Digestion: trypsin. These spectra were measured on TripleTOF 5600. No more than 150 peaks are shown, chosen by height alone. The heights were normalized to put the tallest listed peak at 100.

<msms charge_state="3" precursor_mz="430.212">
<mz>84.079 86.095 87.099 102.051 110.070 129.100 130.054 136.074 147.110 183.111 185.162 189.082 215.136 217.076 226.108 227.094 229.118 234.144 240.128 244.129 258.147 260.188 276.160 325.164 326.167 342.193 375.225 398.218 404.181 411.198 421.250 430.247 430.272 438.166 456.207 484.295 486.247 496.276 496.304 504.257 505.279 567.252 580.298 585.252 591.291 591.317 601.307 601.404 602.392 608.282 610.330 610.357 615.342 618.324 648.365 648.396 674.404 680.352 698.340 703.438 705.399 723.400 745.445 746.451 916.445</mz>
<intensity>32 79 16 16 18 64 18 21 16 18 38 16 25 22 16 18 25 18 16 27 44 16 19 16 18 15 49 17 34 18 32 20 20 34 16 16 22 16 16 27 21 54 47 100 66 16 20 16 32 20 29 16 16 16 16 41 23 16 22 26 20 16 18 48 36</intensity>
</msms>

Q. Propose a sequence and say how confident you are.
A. {"[+42.0106]-SDKPDLSEVEK": "very strong, 99%"}

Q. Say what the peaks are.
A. 86.095 is immonium L/I | 87.099 is immonium L/I iso1 | 147.110 is y1 | 258.147 is y2-H2O | 276.160 is y2 | 375.225 is y3 | 456.207 is int(DKPD) | 486.247 is y4-H2O | 504.257 is y4 | 567.252 is b5-H2O | 580.298 is y10++ | 585.252 is b5 | 591.291 is y5 | 698.340 is b6 | 916.445 is y8